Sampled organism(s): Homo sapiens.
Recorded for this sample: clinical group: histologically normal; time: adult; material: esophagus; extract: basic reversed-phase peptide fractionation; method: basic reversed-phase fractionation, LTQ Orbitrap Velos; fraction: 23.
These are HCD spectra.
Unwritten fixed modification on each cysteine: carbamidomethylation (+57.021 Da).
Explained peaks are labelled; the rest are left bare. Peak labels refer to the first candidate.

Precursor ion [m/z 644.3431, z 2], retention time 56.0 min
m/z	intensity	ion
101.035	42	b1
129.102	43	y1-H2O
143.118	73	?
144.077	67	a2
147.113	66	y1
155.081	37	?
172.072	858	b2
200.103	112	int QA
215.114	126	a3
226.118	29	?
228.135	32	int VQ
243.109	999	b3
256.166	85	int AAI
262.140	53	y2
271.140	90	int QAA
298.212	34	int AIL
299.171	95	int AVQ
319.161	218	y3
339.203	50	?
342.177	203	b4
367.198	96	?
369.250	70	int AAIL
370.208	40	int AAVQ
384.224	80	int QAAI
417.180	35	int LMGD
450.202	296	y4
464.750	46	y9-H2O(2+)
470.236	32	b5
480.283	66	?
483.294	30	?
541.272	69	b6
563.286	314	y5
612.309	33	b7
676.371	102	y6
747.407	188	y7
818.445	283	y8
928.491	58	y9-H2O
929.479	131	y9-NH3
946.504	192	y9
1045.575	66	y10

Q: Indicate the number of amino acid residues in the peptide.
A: Its length is 13 residues.

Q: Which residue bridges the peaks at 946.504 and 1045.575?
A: The interval measures 99.071 and matches valine (V), residue mass 99.068.

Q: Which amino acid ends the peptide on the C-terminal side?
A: Lysine, i.e. K.

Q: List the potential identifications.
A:
1. [Carbamyl]-GAAVQAAILMGDK [0.99]

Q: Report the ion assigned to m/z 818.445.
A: m/z 818.445 is identified as y8, representing the last 8 residues (AAILMGDK), charge 1+.

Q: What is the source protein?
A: Heat shock 70 kDa protein 1-like (HSPA1L, P34931), residues 374 to 386 (shared; other genes: 2).

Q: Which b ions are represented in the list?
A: b1, b2, b3, b4, b5, b6 and b7.

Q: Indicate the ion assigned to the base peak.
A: Peak m/z 243.109 -> b3: the first 3 residues (GAA), charge 1+.